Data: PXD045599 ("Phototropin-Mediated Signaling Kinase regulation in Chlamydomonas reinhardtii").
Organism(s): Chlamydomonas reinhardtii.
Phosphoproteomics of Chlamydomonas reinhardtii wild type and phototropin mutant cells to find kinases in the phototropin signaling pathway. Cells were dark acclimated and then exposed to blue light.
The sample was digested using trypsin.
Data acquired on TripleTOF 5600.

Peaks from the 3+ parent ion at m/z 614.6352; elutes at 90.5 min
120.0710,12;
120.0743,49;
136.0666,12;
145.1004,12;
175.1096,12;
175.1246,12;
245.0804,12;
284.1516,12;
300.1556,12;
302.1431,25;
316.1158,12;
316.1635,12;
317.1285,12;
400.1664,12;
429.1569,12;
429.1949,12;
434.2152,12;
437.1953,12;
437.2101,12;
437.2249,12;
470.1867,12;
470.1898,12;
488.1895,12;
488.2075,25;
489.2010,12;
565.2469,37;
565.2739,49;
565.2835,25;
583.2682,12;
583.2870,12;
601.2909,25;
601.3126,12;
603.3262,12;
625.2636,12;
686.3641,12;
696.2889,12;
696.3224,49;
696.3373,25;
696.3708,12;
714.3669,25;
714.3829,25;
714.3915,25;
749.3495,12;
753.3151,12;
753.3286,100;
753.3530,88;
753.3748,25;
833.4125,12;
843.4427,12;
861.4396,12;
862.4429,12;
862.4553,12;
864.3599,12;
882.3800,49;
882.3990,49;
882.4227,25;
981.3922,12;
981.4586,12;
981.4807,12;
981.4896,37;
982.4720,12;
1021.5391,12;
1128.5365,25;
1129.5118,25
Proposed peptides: {"TAEDALIFVEGMQFDR": 0.99}
Calculated mass: 1840.8665 Da
Precursor error: +9.3 ppm
Protein match: Uncharacterized protein (CHLRE_07g339150v5, A8ITH8)
Protein positions: 213-228
Precursor neutral mass: 1840.884 Da
Stretches of unproven order: T1-A5, F14-R16
What each peak is:
120.0710,12 unassigned;
120.0743,49 unassigned;
136.0666,12 unassigned;
145.1004,12 a2;
175.1096,12 unassigned;
175.1246,12 unassigned;
245.0804,12 unassigned;
284.1516,12 unassigned;
300.1556,12 DAL internal;
302.1431,25 unassigned;
316.1158,12 AED internal;
316.1635,12 unassigned;
317.1285,12 GMQ internal;
400.1664,12 unassigned;
429.1569,12 unassigned;
429.1949,12 unassigned;
434.2152,12 unassigned;
437.1953,12 unassigned;
437.2101,12 y3;
437.2249,12 unassigned;
470.1867,12 b5-18;
470.1898,12 unassigned;
488.1895,12 unassigned;
488.2075,25 b5;
489.2010,12 unassigned;
565.2469,37 unassigned;
565.2739,49 y4;
565.2835,25 unassigned;
583.2682,12 b6-18;
583.2870,12 unassigned;
601.2909,25 b6;
601.3126,12 unassigned;
603.3262,12 unassigned;
625.2636,12 unassigned;
686.3641,12 unassigned;
696.2889,12 unassigned;
696.3224,49 y5;
696.3373,25 unassigned;
696.3708,12 b7-18;
714.3669,25 b7;
714.3829,25 unassigned;
714.3915,25 unassigned;
749.3495,12 unassigned;
753.3151,12 unassigned;
753.3286,100 y6;
753.3530,88 unassigned;
753.3748,25 unassigned;
833.4125,12 unassigned;
843.4427,12 b8-18;
861.4396,12 b8;
862.4429,12 b8 isotope;
862.4553,12 unassigned;
864.3599,12 y7-18;
882.3800,49 y7;
882.3990,49 unassigned;
882.4227,25 unassigned;
981.3922,12 unassigned;
981.4586,12 y8;
981.4807,12 unassigned;
981.4896,37 unassigned;
982.4720,12 unassigned;
1021.5391,12 unassigned;
1128.5365,25 y9;
1129.5118,25 unassigned